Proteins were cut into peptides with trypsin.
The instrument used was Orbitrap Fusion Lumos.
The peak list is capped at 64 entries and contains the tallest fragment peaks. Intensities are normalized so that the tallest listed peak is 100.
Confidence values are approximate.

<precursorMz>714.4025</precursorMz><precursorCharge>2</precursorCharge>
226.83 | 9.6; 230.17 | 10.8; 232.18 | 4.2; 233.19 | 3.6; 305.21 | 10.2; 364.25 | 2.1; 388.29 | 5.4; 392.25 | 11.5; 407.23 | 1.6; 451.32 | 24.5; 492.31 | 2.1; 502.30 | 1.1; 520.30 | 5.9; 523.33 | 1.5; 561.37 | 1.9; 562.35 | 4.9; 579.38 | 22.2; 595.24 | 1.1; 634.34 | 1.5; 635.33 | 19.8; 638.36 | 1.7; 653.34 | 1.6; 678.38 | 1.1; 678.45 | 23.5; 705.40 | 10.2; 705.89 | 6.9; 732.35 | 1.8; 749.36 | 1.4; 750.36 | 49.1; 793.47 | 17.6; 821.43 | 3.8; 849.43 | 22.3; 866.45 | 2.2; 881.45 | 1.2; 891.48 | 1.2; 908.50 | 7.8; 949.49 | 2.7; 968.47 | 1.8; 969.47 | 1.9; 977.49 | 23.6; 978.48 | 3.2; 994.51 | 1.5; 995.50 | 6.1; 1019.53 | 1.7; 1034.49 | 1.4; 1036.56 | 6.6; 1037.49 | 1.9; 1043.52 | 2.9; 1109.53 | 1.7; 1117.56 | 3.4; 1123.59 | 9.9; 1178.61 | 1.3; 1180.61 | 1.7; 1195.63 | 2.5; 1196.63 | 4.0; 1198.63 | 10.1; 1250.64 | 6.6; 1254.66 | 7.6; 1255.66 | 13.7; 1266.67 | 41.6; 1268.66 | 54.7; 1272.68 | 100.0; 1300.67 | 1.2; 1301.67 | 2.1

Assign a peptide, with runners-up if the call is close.
[+304.2071]-SQDDVQK[+304.2071]
Chance of being right: 99%
Other contenders: none

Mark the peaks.
b4 750.36 | y1 451.32 | b6 977.49 | y3 678.45 | b5 849.43 | y2 579.38 | b3 635.33 | y4 793.47 | b1 392.25 | whole tag 305.21 | precursor-H2O²⁺ 705.40 | y5 908.50 | precursor-NH3²⁺ 705.89 | y6 1036.56 | b2 520.30 | y2-NH3 562.35 | a5 821.43 | a6 949.49 | a1 364.25 | a2 492.31 | y2-H2O 561.37 | b4-H2O 732.35 | y6-NH3 1019.53 | y5-NH3 891.48 | b2-H2O 502.30

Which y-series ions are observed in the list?
y1, y2, y3, y4, y5 and y6.

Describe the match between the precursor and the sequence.
Theoretical m/z 714.4029; mass error -0.6 ppm.

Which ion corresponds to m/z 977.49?
Ion b6 is the peak at m/z 977.49: the first 6 residues (SQDDVQ), charge 1+.